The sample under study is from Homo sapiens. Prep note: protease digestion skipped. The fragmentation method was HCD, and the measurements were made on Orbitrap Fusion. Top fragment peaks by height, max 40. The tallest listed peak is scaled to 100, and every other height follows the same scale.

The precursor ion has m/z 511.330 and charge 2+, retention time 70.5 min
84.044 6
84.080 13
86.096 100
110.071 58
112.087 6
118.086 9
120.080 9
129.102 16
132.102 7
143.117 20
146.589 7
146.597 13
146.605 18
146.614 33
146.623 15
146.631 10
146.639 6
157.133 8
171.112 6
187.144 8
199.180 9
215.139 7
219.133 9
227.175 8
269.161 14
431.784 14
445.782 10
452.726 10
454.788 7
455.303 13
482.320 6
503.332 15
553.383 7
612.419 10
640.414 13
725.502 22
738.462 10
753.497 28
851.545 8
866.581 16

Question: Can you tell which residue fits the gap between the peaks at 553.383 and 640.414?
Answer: Spacing 87.031 -> serine (S), residue mass 87.032.

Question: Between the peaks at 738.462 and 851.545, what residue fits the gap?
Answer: Gap: 113.083 | Match: leucine or isoleucine (L/I) | Residue mass: 113.084

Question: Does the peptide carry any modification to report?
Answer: No, nothing to report.

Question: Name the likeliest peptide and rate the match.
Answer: GLLIRSIHL
Reliability: probable, 95%

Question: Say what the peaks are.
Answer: 86.10 -> Imm-L/I; 110.07 -> Imm-H; 753.50 -> b7; 725.50 -> a7; 143.12 -> a2; 269.16 -> y2; 640.41 -> b6; 612.42 -> a6; 445.78 -> b8^2; 738.46 -> y6; 199.18 -> internal LL-CO; 227.18 -> internal LL; 851.55 -> y7; 132.10 -> y1; 553.38 -> b5; 112.09 -> Imm-R-NH3; 171.11 -> b2

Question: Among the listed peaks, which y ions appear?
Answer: y1, y2, y6 and y7.

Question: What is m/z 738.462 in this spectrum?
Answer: The ion y6 gives the peak at m/z 738.462; it corresponds to the last 6 residues (IRSIHL), charge 1+.